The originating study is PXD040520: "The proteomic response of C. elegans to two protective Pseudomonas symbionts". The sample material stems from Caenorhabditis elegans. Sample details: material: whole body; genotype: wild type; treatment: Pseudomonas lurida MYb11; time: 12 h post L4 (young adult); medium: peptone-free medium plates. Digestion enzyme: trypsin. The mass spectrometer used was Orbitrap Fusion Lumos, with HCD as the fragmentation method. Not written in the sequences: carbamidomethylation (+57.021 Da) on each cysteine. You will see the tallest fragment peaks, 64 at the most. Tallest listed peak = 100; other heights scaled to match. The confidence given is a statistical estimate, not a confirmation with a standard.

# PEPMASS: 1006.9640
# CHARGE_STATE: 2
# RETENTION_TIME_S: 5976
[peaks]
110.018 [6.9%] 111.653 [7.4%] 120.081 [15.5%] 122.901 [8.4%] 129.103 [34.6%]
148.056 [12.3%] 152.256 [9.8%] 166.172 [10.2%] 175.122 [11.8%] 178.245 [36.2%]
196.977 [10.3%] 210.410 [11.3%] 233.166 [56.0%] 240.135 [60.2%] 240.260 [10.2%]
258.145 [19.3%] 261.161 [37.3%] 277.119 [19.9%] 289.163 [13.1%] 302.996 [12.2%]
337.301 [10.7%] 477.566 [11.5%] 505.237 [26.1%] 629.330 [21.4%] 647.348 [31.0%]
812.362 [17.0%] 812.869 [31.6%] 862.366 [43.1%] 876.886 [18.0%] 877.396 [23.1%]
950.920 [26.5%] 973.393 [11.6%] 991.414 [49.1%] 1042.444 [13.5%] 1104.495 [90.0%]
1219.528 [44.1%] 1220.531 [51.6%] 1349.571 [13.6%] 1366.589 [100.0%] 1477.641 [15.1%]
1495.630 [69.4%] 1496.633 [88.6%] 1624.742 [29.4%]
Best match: IFEKEFDLENNESENR
Estimated probability: 0.99
Mods: none | Calculated monoisotopic mass: 2011.9123 Da | Mass error: +0.6 ppm | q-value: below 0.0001 | Precursor neutral mass: 2011.913 Da
Explained peaks: 120.08 = imm(F), 175.12 = y1, 233.17 = a2, 240.14 = internal-EK-H2O, 258.15 = internal-EK, 261.16 = b2, 277.12 = internal-FE, 289.16 = y2, 505.24 = y4, 629.33 = b5-H2O, 647.35 = b5, 812.36 = y13²⁺, 812.87 = y13²⁺ iso1, 862.37 = y7, 876.89 = y14²⁺, 877.40 = y14²⁺ iso1, 973.39 = y8-H2O, 991.41 = y8, 1104.50 = y9, 1219.53 = y10, 1220.53 = y10 iso1, 1349.57 = y11-NH3, 1366.59 = y11, 1477.64 = y12-H2O, 1495.63 = y12, 1496.63 = y12 iso1